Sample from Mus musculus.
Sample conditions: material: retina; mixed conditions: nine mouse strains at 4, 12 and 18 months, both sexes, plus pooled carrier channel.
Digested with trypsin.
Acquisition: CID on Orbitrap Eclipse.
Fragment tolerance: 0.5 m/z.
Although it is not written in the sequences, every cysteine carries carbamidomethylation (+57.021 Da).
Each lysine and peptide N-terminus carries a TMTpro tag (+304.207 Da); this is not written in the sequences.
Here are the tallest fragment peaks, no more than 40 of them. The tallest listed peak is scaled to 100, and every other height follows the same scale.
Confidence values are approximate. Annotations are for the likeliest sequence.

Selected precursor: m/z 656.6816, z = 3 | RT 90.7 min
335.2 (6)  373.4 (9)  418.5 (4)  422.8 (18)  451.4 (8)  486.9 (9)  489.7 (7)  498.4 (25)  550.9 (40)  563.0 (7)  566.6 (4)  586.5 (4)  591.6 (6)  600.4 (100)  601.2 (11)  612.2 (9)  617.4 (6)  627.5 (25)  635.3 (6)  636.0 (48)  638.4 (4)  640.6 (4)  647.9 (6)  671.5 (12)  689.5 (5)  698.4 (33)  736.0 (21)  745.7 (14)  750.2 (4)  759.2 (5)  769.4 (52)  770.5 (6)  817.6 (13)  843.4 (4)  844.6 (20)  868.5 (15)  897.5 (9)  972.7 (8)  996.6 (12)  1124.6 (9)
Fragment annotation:
  335.2 y2
  498.4 y3
  627.5 y4
  698.4 y5
  769.4 y6
  868.5 y7
  996.6 y8
  1124.6 y9
  563.0 y9(2+)
  612.2 y10(2+)
  418.5 b1
  617.4 b3
  745.7 b4
  373.4 b4(2+)
  844.6 b5
  422.8 b5(2+)
  972.7 b6
  486.9 b6(2+)
  550.9 b7(2+)
  600.4 b8(2+)
  636.0 b9(2+)
  671.5 b10(2+)
  736.0 b11(2+)
  817.6 b12(2+)
  897.5 b13(2+)
  591.6 b8-H2O(2+)
  770.5 y6 iso1
Peptide: LAQQVQQVAAEYCR [0.99]
Chemical formula: C78[13C]7H139N23[15N]2O26S; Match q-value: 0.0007; Protein: Probable ATP-dependent RNA helicase DDX5 (Ddx5, Q61656); Position in protein: 179-192; Protein's organism: Mus musculus; Cleavage: one end was not made by the enzyme; Residues whose order the peaks leave open: A2-Q3